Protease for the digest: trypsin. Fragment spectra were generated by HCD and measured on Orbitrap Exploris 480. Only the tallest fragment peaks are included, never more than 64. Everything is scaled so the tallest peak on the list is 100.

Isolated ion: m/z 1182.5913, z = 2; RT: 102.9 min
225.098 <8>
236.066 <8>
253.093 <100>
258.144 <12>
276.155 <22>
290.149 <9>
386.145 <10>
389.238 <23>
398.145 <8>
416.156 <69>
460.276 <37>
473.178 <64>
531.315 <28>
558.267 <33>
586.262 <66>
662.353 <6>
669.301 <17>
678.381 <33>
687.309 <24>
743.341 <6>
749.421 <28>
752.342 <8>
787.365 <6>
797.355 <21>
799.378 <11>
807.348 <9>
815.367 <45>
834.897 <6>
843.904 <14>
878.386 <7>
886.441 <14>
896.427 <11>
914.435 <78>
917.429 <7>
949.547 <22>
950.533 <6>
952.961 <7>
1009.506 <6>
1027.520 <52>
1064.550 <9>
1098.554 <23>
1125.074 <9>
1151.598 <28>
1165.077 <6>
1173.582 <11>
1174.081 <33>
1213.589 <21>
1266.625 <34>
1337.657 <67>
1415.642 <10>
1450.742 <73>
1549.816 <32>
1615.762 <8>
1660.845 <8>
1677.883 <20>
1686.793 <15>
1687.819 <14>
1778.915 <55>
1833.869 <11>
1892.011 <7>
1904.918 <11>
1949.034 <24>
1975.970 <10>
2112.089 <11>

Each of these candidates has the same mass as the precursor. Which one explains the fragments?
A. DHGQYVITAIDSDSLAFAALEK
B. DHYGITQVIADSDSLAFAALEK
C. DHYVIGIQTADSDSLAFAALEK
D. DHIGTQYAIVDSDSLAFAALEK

DHYGITQVIADSDSLAFAALEK, option B. Matched b and y ions by option: 26 for A, 37 for B, 28 for C and 26 for D.

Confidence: almost certain
Assignments:
253.093  b2
914.435  b8
1450.742  y14
416.156  b3
1337.657  y13
586.262  b5
473.178  b4
1778.915  y17
1027.520  b9
815.367  b7
460.276  y4
1266.625  y12
558.267  a5
1174.081  precursor-NH3++
678.381  y6
1549.816  y15
531.315  y5
1151.598  y11
749.421  y7
687.309  b6
1949.034  y19
389.238  y3
1098.554  b10
949.547  y9
276.155  y2
1213.589  b11
797.355  b7-H2O
1677.883  y16
669.301  b6-H2O
1686.793  b16
843.904  b16++
886.441  a8
258.144  y2-H2O
799.378  b15-H2O++
1173.582  precursor-H2O++
1904.918  b18
896.427  b8-H2O
2112.089  y20
1833.869  b17
1415.642  b13
290.149  internal AFA
1125.074  y21++
1064.550  y10
398.145  b3-H2O
1615.762  b15
225.098  a2
1660.845  y16-NH3
917.429  b17++
952.961  b18++
1892.011  y18
834.897  b16-H2O++
1009.506  b9-H2O